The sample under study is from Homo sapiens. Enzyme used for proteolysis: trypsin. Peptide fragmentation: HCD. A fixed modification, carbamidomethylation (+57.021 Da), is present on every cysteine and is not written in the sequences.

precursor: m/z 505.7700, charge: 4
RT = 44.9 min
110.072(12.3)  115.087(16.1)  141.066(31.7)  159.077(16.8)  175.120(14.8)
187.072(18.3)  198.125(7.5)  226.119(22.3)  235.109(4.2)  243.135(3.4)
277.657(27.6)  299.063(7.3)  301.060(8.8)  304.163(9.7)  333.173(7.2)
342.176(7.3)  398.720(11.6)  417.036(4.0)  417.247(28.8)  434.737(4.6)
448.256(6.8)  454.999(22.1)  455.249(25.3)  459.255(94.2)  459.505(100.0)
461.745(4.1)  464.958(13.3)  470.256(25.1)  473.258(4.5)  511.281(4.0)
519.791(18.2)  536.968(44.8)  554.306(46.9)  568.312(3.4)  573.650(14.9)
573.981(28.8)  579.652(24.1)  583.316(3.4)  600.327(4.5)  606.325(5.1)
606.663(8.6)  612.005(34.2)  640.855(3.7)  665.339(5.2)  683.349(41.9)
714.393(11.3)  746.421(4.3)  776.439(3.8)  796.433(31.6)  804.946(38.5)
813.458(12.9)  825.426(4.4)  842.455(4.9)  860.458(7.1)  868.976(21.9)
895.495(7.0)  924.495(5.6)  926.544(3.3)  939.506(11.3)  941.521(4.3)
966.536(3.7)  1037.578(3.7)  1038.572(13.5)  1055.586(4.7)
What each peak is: y1 (175.120), y2 (304.163), y3 (417.247), y4 (554.306), y4^2+ (277.657), y5 (683.349), y5^2+ (342.176), y6 (796.433), y6^2+ (398.720), y7 (895.495), y7^2+ (448.256), y8 (966.536), y9 (1037.578), y14^2+ (776.439), y15^2+ (804.946), y15^3+ (536.968), y16^2+ (868.976), y16^3+ (579.652), y17^3+ (612.005), y17^4+ (459.255), b2 (187.072), y5-18 (665.339), y5-18^2+ (333.173), y16-17^2+ (860.458), a2 (159.077), int. PQ-28 (198.125), int. PQ (226.119), int. IE (243.135), H immonium (110.072), y17^4+ M+1 (459.505)
Likeliest peptide: ADPQGSGRITAAVIEHLER
Match confidence: confident
Mass error: +0.6 ppm; Cleavages seen: 13 of 18; Measured neutral mass: 2019.051 Da; Stretches of unproven order: A1-D2, S6-T10